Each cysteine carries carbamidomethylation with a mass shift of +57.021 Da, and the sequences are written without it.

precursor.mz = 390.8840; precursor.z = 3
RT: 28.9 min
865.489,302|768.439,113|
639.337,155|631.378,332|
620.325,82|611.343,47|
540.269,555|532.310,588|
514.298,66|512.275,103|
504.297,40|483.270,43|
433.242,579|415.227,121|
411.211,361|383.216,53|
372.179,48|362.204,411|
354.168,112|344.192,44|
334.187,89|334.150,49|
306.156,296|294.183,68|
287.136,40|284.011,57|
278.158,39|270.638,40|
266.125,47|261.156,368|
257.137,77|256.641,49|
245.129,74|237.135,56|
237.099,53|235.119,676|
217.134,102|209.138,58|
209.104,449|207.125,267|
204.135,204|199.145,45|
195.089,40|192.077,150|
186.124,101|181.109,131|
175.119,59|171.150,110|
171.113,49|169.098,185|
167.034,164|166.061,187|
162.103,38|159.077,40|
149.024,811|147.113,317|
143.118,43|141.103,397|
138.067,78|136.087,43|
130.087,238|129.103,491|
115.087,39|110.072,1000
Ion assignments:
* 110.072 = imm. H
* 129.103 = y1-H2O+
* 130.087 = y1-NH3+
* 141.103 = a2+
* 143.118 = int(VA-CO)
* 147.113 = y1+
* 159.077 = int(TG)
* 169.098 = b2+
* 171.113 = int(VA)
* 171.150 = int(VV-CO)
* 181.109 = int(AH-CO)
* 186.124 = y2-H2O+
* 199.145 = int(VV)
* 204.135 = y2+
* 207.125 = int(HP-CO)
* 209.104 = int(AH)
* 235.119 = int(HP)
* 237.135 = int(HV)
* 261.156 = y3+
* 270.638 = b5++
* 278.158 = a3+
* 287.136 = int(ATGG)
* 306.156 = b3+
* 334.187 = int(PHV)
* 344.192 = y4-H2O+
* 362.204 = y4+
* 372.179 = int(HPH)
* 415.227 = y5-H2O+
* 433.242 = y5+
* 504.297 = int(PHVVA)
* 512.275 = a5+
* 514.298 = y6-H2O+
* 532.310 = y6+
* 540.269 = b5+
* 611.343 = a6+
* 631.378 = y7+
* 639.337 = b6+
* 768.439 = y8+
* 865.489 = y9+
Top candidate: PAHPHVVATGGK
Conf.: confident
Mods: none | Chemical formula: C52H83N17O14 | Theoretical neutral mass: 1169.6305 Da | Error: -0.3 ppm | Species: Homo sapiens | Precursor neutral mass: 1169.630 Da | Stretches of unproven order: P1-A2

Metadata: The material is from Homo sapiens. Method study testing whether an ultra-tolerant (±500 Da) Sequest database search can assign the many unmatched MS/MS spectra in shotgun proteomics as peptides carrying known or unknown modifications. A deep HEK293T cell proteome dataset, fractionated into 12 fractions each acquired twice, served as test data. Recorded for this sample: strain: HEK293T; material: cells; method: Q Exactive, data-dependent MS/MS. Fragmentation was done with HCD.